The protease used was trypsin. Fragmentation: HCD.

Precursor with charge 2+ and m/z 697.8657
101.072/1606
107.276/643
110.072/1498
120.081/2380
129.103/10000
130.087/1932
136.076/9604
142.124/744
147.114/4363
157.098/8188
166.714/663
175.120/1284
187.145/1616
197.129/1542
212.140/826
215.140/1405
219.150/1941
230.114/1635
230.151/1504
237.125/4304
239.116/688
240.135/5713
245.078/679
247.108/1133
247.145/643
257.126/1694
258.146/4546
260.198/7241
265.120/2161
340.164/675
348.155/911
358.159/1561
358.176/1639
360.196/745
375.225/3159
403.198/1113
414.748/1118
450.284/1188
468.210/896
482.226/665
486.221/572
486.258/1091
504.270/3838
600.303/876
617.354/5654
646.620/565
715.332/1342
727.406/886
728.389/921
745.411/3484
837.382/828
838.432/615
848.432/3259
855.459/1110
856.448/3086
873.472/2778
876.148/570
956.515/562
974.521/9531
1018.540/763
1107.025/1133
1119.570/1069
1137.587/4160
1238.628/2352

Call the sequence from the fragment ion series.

The neutral mass calculated from the precursor m/z 697.8657 and charge 2+ is 1393.717 Da.

Here is the y series, read from the C-terminus and starting from water plus a proton (19.018):
y1 147.114: +128.096 = K
y2 260.198: +113.084 = L/I
y3 375.225: +115.027 = D
y4 504.270: +129.045 = E
y5 617.354: +113.084 = L/I
y6 745.411: +128.057 = Q
y7 873.472: +128.061 = Q
y8 974.521: +101.049 = T
y9 1137.587: +163.066 = Y
y10 1238.628: +101.041 = T
Intact peptide (MH+) less the final y ion: 156.10 = tentatively R, or G + V, order unknown

b series, read from the N-terminus, starting from a proton (1.007):
b? 157.098: +156.091 = tentatively R, or G + V, order unknown
b? 258.146: +101.048 = T

Sequence with mass gaps: [gap 156.091]TYTQQLEDLK. Read L as L or I.

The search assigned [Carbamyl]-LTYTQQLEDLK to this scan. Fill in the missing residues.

The gap of 156.091 is [Carbamyl]-L, calculated 156.090.
Total: 1393.709 Da calculated, 1393.717 Da from the precursor.

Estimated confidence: 99%
Peaks accounted for:
129.103,a1
136.076,Y immonium
974.521,y8
157.098,b1
260.198,y2
240.135,b2-H2O
617.354,y5
258.146,b2
147.114,y1
237.125,int(TY-CO)
1137.587,y9
504.270,y4
745.411,y6
375.225,y3
856.448,y7-NH3
873.472,y7
1238.628,y10
265.120,int(TY)
130.087,y1-NH3
257.126,int(QQ)
358.176,int(TQQ)
230.114,int(TQ)
101.072,Q immonium
230.151,a2
247.108,int(TY-H2O)
403.198,b3-H2O
855.459,y7-H2O
486.258,y4-H2O
1119.570,y9-H2O
728.389,y6-NH3
727.406,y6-H2O
245.078,int(ED)
340.164,int(TQQ-H2O)
486.221,int(QLED)
956.515,y8-H2O